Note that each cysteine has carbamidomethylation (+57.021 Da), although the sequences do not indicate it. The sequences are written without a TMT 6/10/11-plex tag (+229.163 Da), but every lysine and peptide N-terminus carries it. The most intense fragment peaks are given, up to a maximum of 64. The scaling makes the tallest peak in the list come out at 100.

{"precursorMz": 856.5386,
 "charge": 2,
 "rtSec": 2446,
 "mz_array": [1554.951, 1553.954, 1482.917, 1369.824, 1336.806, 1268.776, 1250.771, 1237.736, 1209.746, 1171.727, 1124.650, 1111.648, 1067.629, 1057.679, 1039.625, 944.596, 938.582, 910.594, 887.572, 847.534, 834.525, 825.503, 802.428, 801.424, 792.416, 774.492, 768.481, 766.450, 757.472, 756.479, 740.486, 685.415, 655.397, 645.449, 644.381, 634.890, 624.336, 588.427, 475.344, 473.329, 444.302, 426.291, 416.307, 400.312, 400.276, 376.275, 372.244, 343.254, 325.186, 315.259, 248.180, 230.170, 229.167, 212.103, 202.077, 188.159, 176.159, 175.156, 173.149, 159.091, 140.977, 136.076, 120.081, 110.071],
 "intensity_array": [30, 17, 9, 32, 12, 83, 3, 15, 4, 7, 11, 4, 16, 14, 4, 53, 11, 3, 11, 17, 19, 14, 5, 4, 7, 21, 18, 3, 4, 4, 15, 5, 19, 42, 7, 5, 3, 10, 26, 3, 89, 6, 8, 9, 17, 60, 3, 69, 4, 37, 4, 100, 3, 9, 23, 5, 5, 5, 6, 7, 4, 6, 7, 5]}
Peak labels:
376.275: y1 +K
475.344: y2 +V
588.427: y3 +L
645.449: y4 +G
774.492: y5 +E
887.572: y6 +L
944.596: y7 +G
1057.679: y8 +I
1171.727: y9 +N
1268.776: y10 +P
634.890: y10^2+
1369.824: y11 +T
685.415: y11^2+
343.254: b1 +I
444.302: b2 +T
655.397: b4 +PN
768.481: b5 +I
825.503: b6 +G
938.582: b7 +L
1067.629: b8 +E
1124.650: b9 +G
1237.736: b10 +L
1336.806: b11 +V
756.479: y5-H2O
757.472: y5-NH3
1250.771: y10-H2O
426.291: b2-H2O
315.259: a1
416.307: a2
740.486: a5
910.594: a7
1209.746: a10
847.534: precursor-H2O^2+
212.103: int. PN
325.186: int. PNI
624.336: int. PNIGLE
230.170: intact tag
Shortlist:
1. ITPNIGLEGLVK | 0.99
Modified residues: only the fixed ones
Chemical formula: C73[13C]8H140N16[15N]2O21
Calculated monoisotopic mass: 1711.0650 Da
Matched intensity: 79%
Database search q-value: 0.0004
Observed mass: 1711.063 Da
Order not shown by the fragments: none

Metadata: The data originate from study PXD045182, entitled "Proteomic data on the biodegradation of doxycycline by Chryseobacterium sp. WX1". The sample under study is from Chryseobacterium sp. P567. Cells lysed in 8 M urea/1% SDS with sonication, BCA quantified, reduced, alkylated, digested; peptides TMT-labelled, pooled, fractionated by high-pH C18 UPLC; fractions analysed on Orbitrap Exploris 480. Conditions of this sample: strain: WX1; material: cells; time: 24 h; medium: doxycycline degradation medium. The proteins had been digested by trypsin. Instrument: Orbitrap Exploris 480, HCD.